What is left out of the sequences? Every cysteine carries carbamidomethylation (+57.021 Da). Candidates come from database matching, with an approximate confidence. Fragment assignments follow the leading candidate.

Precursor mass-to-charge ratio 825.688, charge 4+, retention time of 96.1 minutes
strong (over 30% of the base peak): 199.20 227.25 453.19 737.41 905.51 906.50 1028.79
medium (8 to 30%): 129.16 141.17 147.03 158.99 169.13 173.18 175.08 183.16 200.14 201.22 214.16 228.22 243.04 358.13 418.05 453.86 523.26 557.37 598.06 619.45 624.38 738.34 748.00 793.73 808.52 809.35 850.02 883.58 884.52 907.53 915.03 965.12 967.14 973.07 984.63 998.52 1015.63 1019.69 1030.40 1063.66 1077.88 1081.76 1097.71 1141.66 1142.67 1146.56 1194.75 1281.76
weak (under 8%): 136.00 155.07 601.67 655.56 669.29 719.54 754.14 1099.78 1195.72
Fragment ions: 905.51 = y9, 199.20 = a2, 906.50 = y9 13C, 227.25 = b2, 737.41 = y7, 453.19 = y9++, 808.52 = y8, 1141.66 = b20++, 1146.56 = y11, 738.34 = y7 13C, 158.99 = immonium W, 175.08 = y1, 809.35 = y8 13C, 1077.88 = b19++, 719.54 = y7-H2O
Ranked matches:
* ILLEDLNIAWAQHHSGQQVQLPAGGTSFLR (0.90)
Bonds covered: 7 of 29 | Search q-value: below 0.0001 | Measured neutral mass: 3298.723 Da

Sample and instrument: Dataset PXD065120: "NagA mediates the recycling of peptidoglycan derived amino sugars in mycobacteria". Origin (species): Mycolicibacterium smegmatis. Experimental condition: material: whole cells; medium: Middlebrook 7H9; time: mid-exponential phase (OD600 0.8); genotype: nagA deletion mutant. Proteolysis was carried out with trypsin. Run on Orbitrap Fusion. Expect fragment mass errors of up to 0.5 m/z.